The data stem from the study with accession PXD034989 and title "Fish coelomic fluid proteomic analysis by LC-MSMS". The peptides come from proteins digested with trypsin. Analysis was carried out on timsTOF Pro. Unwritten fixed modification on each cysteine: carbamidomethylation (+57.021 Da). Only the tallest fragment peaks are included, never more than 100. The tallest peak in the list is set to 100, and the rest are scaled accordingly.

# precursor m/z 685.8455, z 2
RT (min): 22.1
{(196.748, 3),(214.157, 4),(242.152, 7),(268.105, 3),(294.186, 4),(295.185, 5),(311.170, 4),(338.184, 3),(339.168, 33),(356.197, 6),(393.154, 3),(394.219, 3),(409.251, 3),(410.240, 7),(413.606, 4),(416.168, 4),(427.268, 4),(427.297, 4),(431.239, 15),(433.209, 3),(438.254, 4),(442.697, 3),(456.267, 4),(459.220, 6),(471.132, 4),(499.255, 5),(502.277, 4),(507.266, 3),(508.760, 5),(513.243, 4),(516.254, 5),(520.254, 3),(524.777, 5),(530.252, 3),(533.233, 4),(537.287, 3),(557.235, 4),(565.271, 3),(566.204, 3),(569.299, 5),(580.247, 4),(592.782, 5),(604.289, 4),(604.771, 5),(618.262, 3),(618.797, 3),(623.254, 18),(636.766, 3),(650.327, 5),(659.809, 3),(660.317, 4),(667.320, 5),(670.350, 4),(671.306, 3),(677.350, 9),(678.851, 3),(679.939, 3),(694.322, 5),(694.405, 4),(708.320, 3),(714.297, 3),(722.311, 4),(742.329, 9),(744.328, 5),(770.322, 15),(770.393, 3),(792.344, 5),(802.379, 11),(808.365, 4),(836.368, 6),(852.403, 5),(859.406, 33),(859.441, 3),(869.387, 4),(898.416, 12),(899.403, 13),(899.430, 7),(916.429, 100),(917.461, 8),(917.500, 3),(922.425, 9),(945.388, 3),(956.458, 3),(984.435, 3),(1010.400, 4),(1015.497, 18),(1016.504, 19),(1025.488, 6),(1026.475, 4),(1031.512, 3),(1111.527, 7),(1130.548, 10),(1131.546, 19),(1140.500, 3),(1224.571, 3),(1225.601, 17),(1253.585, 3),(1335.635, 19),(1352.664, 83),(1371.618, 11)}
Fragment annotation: 214.157: a2 | 242.152: b2 | 294.186: y2 | 338.184: b3-18 | 339.168: b3-17 | 356.197: b3 | 431.239: y3 | 499.255: y10-18(2+) | 502.277: y4 | 530.252: b11-18(2+) | 565.271: y11(2+) | 569.299: b6 | 604.289: b12-17(2+) | 802.379: y7 | 859.406: y8 | 898.416: y9-18 | 899.403: y9-17 | 916.429: y9 | 922.425: b10-18 | 1015.497: y10 | 1016.504: y10 iso1 | 1111.527: y11-18 | 1224.571: b12 | 1225.601: y12-17
Rank 1: QINVGGDGQAHFK (0.99)
Calculated monoisotopic mass: 1369.6739 Da | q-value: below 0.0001 | Order taken from the database: Q1-I2, D7-Q9